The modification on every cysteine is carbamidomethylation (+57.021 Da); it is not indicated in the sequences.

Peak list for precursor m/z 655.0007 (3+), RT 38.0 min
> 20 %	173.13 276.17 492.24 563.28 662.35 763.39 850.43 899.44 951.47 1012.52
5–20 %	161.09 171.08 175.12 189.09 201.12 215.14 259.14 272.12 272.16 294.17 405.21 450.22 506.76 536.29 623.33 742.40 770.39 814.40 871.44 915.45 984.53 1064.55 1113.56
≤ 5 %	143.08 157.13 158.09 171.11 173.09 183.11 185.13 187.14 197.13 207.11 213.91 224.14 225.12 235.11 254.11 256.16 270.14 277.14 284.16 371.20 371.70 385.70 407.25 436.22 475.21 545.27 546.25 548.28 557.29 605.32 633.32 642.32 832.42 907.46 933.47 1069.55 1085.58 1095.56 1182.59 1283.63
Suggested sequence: HRLESFEITSTVASETR
Assignment confidence: almost certain, 99%
PTMs: none; Molecular formula: C83H135N25O30; Error: -0.2 ppm; Bonds covered: 15 of 16; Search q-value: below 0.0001; Neutral mass: 1961.980 Da
Peaks accounted for:
- y1+ +R, 175.12
- y2+ +T, 276.17
- y3+ +E, 405.21
- y4+ +S, 492.24
- y5+ +A, 563.28
- y6+ +V, 662.35
- y7+ +T, 763.39
- y8+ +S, 850.43
- y9+ +T, 951.47
- y10+ +I, 1064.55
- b2+ +HR, 294.17
- b3+ +L, 407.25
- b4+ +E, 536.29
- b5+ +S, 623.33
- b6+ +F, 770.39
- b6++, 385.70
- b7+ +E, 899.44
- b7++, 450.22
- b8+ +I, 1012.52
- b8++, 506.76
- b9+ +T, 1113.56
- b9++, 557.29
- y1-NH3+, 158.09
- y2-NH3+, 259.14
- y4-NH3+, 475.21
- y5-H2O+, 545.27
- y5-NH3+, 546.25
- y8-H2O+, 832.42
- y9-H2O+, 933.47
- b2-NH3+, 277.14
- b5-H2O+, 605.32
- b9-H2O+, 1095.56
- b9-H2O++, 548.28
- b10-H2O+, 1182.59
- b11-H2O+, 1283.63
- b11-H2O++, 642.32
- a6+, 742.40
- a7+, 871.44
- a8+, 984.53
- a9+, 1085.58
- internal-TS-CO, 161.09
- internal-TS-H2O, 171.08
- internal-VA, 171.11
- internal-TV-CO, 173.13
- internal-TV-H2O, 183.11
- internal-IT-CO, 187.14
- internal-TS, 189.09
- internal-IT-H2O, 197.13
- internal-TV, 201.12
- internal-SF-CO, 207.11
- internal-IT, 215.14
- internal-SF, 235.11

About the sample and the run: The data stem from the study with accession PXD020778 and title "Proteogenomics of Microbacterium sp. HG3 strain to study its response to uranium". The sample was prepared from Microbacterium sp. Conditions of this sample: strain: HG3. Proteins were subjected to digestion with trypsin. Instrument used: Q Exactive HF.